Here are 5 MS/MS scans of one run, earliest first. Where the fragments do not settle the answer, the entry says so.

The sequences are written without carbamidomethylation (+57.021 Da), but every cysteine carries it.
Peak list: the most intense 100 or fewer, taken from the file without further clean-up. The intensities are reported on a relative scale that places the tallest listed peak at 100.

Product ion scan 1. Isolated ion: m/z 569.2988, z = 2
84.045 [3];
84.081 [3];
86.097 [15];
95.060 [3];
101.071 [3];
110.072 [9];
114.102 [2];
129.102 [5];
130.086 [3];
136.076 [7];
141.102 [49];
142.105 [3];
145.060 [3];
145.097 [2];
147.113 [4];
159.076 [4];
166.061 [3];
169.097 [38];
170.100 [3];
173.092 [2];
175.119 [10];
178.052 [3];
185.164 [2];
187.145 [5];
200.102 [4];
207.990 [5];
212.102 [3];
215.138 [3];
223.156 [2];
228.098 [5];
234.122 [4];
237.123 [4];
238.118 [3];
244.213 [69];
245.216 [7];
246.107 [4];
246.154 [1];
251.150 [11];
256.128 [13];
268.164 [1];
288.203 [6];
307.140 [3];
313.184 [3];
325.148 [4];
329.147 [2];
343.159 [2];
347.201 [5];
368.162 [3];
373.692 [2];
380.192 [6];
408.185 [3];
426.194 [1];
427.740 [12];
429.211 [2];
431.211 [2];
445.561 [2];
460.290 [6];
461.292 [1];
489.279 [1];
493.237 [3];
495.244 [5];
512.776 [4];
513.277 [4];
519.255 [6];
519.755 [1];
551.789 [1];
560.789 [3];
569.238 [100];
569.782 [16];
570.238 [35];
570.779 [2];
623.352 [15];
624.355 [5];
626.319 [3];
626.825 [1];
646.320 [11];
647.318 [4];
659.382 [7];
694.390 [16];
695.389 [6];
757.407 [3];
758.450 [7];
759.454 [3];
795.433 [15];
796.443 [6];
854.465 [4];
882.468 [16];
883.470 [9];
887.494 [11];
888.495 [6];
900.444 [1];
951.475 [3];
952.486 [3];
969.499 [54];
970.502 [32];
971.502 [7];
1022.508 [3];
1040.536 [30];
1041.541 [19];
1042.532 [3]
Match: PASSTAYLTAR
How sure: almost certain
Explained intensity: 49% | Protein's organism: Amycolatopsis mediterranei | Measured neutral mass: 1136.583 Da
Ion assignments:
m/z 175.12: y1
m/z 246.15: y2
m/z 347.20: y3
m/z 460.29: y4
m/z 623.35: y5
m/z 694.39: y6
m/z 795.43: y7
m/z 882.47: y8
m/z 969.50: y9
m/z 1040.54: y10
m/z 169.10: b2
m/z 256.13: b3
m/z 343.16: b4
m/z 951.48: y9-H2O
m/z 238.12: b3-H2O
m/z 325.15: b4-H2O
m/z 426.19: b5-H2O
m/z 141.10: a2
m/z 560.79: precursor-NH3++
m/z 145.10: internal TA-CO
m/z 159.08: internal AS
m/z 173.09: internal TA
m/z 187.15: internal LT-CO
m/z 215.14: internal LT
m/z 228.10: internal ASS-H2O
m/z 246.11: internal ASS
m/z 86.10: L/I immonium
m/z 136.08: Y immonium
m/z 142.11: a2 isotope
m/z 170.10: b2 isotope
m/z 461.29: y4 isotope
m/z 624.36: y5 isotope
m/z 695.39: y6 isotope
m/z 796.44: y7 isotope
m/z 883.47: y8 isotope
m/z 952.49: y9-H2O isotope
m/z 970.50: y9 isotope
m/z 971.50: y9 2nd isotope
m/z 1041.54: y10 isotope

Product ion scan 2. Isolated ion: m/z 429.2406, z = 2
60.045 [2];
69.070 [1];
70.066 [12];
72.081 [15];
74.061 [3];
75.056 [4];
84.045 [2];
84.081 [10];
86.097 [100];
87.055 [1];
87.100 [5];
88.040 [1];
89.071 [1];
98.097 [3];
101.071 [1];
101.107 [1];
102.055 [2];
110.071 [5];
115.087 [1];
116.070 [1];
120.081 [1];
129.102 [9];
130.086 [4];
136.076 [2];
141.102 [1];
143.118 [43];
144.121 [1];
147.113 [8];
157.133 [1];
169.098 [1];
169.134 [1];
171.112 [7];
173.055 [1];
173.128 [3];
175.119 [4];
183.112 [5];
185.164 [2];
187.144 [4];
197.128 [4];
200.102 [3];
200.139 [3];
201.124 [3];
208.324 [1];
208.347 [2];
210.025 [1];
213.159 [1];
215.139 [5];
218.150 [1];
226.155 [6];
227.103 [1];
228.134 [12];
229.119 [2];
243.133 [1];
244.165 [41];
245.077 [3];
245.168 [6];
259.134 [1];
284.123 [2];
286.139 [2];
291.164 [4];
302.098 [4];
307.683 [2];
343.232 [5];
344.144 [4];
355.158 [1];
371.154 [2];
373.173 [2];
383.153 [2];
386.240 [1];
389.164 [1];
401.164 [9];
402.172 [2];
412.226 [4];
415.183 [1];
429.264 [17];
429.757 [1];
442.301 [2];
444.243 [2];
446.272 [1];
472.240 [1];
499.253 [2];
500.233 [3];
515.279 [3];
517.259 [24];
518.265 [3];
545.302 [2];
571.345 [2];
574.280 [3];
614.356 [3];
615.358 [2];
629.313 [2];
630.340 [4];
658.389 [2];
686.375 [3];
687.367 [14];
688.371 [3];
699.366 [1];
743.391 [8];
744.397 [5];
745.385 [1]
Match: LGDEVVPK isolated at M+1
How sure: highly likely
Explained intensity: 64% | Protein's organism: Amycolatopsis mediterranei | Measured neutral mass: 856.467 Da (M+1 peak)
Ion assignments:
m/z 147.11: y1
m/z 244.17: y2
m/z 343.23: y3
m/z 442.30: y4
m/z 571.35: y5
m/z 686.38: y6
m/z 743.39: y7
m/z 171.11: b2
m/z 286.14: b3
m/z 415.18: b4
m/z 129.10: y1-H2O
m/z 130.09: y1-NH3
m/z 226.16: y2-H2O
m/z 143.12: a2
m/z 169.13: internal VP-CO
m/z 173.06: internal GD
m/z 197.13: internal VP
m/z 201.12: internal EV-CO
m/z 229.12: internal EV
m/z 245.08: internal DE
m/z 302.10: internal GDE
m/z 344.14: internal DEV
m/z 401.16: internal GDEV
m/z 70.07: P immonium
m/z 72.08: V immonium
m/z 84.05: E-H2O immonium
m/z 84.08: K-NH3 immonium
m/z 86.10: L/I immonium
m/z 88.04: D immonium
m/z 101.11: K immonium
m/z 102.06: E immonium
m/z 87.10: L/I immonium isotope
m/z 144.12: a2 isotope
m/z 245.17: y2 isotope
m/z 402.17: internal GDEV isotope
m/z 744.40: y7 isotope

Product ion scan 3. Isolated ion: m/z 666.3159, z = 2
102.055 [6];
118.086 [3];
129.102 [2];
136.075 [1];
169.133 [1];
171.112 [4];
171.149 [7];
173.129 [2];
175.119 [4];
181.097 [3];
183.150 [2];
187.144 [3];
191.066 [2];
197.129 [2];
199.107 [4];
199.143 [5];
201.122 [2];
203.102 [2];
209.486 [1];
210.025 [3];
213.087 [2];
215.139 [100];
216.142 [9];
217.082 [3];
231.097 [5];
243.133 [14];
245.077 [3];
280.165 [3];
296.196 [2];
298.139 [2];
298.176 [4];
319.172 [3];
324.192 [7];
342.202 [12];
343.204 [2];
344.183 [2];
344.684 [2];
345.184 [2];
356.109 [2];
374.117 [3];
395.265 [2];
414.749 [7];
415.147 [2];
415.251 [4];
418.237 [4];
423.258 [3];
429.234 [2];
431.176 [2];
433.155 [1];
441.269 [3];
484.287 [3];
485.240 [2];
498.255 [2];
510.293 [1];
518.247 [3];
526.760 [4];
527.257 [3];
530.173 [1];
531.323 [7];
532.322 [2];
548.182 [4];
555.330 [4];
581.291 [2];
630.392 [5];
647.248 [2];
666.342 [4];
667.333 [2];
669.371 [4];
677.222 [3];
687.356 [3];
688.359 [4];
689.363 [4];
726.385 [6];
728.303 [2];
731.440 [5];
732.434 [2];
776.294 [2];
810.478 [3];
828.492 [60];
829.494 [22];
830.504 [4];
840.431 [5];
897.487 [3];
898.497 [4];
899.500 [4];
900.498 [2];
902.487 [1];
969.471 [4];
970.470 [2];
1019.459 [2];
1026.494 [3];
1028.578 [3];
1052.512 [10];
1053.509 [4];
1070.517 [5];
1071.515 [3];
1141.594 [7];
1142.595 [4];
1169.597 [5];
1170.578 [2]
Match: ELVVSSEEDEPV
How sure: almost certain
Explained intensity: 33% | Protein's organism: Amycolatopsis mediterranei | Measured neutral mass: 1330.617 Da
Ion assignments:
m/z 118.09: y1
m/z 215.14: y2
m/z 344.18: y3
m/z 243.13: b2
m/z 342.20: b3
m/z 441.27: b4
m/z 197.13: y2-H2O
m/z 324.19: b3-H2O
m/z 423.26: b4-H2O
m/z 510.29: b5-H2O
m/z 102.06: a1
m/z 356.11: internal EED-H2O
m/z 374.12: internal EED
m/z 433.16: internal SSEE
m/z 216.14: y2 isotope
m/z 343.20: b3 isotope

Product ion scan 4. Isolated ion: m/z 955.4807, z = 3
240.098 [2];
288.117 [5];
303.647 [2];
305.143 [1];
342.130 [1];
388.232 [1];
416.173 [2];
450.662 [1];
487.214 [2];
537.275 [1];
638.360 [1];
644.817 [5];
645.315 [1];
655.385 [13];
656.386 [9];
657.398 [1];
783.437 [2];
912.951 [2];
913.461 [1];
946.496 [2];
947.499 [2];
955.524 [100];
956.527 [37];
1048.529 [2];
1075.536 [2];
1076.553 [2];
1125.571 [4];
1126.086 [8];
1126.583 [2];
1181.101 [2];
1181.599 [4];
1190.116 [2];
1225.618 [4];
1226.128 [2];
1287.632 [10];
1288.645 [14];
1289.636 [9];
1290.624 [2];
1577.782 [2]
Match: TGEQAQGVVGLHQ[Deamidated]TGLPDEYQPGLNVR
How sure: more likely than not
Measured neutral mass: 2863.420 Da
Ion assignments:
m/z 388.23: y3
m/z 655.39: y6
m/z 783.44: y7
m/z 946.50: y8
m/z 1075.54: y9
m/z 1287.63: y11
m/z 912.95: y16++
m/z 1125.57: y21++
m/z 288.12: b3
m/z 416.17: b4
m/z 487.21: b5
m/z 1577.78: b16
m/z 638.36: y6-NH3
m/z 1181.10: y22-NH3++
m/z 1288.65: b13-H2O
m/z 644.82: b13-H2O++
m/z 342.13: internal PDE
m/z 645.32: b13-H2O++ isotope
m/z 656.39: y6 isotope
m/z 913.46: y16++ isotope
m/z 947.50: y8 isotope
m/z 1181.60: y22-NH3++ isotope

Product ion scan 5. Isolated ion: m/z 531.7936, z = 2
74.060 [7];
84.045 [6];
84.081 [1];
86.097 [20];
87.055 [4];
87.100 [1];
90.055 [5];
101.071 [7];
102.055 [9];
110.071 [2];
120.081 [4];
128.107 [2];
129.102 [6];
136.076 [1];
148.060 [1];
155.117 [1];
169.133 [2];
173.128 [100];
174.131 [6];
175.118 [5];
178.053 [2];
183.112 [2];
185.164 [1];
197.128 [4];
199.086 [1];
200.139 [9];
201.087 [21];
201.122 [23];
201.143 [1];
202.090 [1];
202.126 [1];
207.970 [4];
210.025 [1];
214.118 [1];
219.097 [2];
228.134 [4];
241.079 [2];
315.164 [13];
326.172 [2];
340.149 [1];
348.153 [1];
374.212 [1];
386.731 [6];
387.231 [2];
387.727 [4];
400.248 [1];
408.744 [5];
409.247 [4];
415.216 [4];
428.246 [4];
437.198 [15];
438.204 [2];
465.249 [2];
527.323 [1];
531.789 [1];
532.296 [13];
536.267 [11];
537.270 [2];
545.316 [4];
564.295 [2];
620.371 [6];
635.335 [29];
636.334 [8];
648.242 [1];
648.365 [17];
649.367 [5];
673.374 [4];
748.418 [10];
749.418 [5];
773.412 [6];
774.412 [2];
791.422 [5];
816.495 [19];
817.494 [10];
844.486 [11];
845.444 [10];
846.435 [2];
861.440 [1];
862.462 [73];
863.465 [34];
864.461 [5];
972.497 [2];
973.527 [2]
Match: TVNIVVPVEA, carrying a sodium ion in place of a proton (+21.982 Da) at an undetermined site
How sure: highly likely
Protein's organism: Amycolatopsis mediterranei | Measured neutral mass: 1061.573 Da
Ion assignments:
m/z 90.06: y1
m/z 241.08: y2
m/z 340.15: y3
m/z 437.20: y4
m/z 536.27: y5
m/z 635.34: y6
m/z 748.42: y7
m/z 862.46: y8
m/z 201.12: b2
m/z 315.16: b3
m/z 428.25: b4
m/z 973.53: b9
m/z 183.11: b2-H2O
m/z 74.06: a1
m/z 173.13: a2
m/z 531.79: precursor++
m/z 169.13: internal VP-CO
m/z 197.13: internal VP
m/z 200.14: internal NI-CO
m/z 214.12: internal VN
m/z 228.13: internal NI
m/z 348.15: internal PVE[Cation:Na]
m/z 86.10: L/I immonium
m/z 87.06: N immonium
m/z 87.10: L/I immonium isotope
m/z 174.13: a2 isotope
m/z 201.14: internal NI-CO isotope
m/z 202.13: b2 isotope
m/z 438.20: y4 isotope
m/z 537.27: y5 isotope
m/z 636.33: y6 isotope
m/z 749.42: y7 isotope
m/z 863.47: y8 isotope
m/z 864.46: y8 2nd isotope

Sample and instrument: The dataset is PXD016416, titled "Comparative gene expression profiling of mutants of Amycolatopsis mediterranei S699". The sample was prepared from Amycolatopsis mediterranei S699. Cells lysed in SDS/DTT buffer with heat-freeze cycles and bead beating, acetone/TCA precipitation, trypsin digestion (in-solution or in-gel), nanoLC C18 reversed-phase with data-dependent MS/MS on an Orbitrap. The sample: material: cells. Proteolysis was carried out with trypsin. Instrument of acquisition: Q Exactive.